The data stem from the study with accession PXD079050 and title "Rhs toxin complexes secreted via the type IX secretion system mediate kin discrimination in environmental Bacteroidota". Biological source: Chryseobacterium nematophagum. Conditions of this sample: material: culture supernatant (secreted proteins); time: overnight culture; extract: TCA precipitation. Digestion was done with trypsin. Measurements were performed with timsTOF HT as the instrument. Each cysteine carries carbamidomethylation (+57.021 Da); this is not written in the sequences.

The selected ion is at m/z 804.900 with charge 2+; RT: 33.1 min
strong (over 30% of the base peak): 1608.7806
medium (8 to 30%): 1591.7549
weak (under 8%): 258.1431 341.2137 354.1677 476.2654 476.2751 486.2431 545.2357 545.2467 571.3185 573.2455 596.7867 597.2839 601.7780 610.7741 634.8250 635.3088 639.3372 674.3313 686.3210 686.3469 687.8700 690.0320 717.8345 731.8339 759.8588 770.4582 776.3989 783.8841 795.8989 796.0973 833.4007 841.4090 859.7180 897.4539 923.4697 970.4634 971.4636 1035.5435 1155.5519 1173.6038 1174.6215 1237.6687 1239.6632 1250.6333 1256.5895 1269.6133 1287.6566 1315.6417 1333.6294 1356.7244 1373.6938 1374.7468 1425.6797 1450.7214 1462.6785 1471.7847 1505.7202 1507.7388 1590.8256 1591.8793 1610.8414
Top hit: TGYNHLFHYSLEK
Reliability: 99%
Other contenders: -
Share of listed intensity explained: 62% | Bond coverage: 12 of 12 | Residues whose order the peaks leave open: none
Peak identities: y4 = 476.2751, y5 = 639.3372, y6 = 776.3989, y7 = 923.4697, y9 = 1173.6038, y10 = 1287.6566, y11 = 1450.7214, y12 = 1507.7388, b5 = 573.2455, b6 = 686.3210, b7 = 833.4007, b8 = 970.4634, b10++ = 610.7741, b11 = 1333.6294, b12 = 1462.6785, b12++ = 731.8339, y2-H2O = 258.1431, b10-H2O++ = 601.7780, b11-H2O = 1315.6417, a5 = 545.2467, precursor-H2O++ = 795.8989, precursor = 1608.7806